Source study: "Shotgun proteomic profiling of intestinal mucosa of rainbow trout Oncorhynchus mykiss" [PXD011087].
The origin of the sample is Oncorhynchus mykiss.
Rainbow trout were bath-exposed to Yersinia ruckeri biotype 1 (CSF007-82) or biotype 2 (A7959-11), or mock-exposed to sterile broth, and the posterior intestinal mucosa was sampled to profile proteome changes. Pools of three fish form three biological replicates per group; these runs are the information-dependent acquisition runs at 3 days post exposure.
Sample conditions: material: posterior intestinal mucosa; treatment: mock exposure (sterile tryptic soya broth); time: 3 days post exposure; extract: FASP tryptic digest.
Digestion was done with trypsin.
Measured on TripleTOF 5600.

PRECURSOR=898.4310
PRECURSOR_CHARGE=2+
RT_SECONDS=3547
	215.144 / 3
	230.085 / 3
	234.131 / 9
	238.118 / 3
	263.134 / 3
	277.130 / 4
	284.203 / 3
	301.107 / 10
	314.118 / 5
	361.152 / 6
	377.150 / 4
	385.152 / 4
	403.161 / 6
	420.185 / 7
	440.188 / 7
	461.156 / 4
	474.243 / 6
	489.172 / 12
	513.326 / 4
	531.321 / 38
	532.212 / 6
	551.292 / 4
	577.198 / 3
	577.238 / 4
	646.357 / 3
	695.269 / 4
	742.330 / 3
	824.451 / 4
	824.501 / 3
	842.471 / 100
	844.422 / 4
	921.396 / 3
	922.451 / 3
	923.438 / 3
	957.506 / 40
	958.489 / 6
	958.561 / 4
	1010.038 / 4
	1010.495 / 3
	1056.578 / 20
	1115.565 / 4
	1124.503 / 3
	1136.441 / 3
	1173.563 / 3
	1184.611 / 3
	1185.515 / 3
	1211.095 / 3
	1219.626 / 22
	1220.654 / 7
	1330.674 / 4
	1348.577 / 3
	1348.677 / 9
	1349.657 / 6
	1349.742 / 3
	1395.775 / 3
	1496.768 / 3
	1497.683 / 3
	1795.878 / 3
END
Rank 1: ADNFEYVDPVDGTVVR
Match probability: 0.90
PTMs: none | Calculated mass: 1794.8424 Da | Precursor mass error: +2.8 ppm | Bond coverage: 7 of 15 | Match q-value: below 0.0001 | Measured neutral mass: 1794.847 Da
Fragment assignments: y5 531.321; y6 646.357; y8-H2O 824.451; y8 842.471; y9 957.506; y10 1056.578; y11 1219.626; y12-H2O 1330.674; y12 1348.677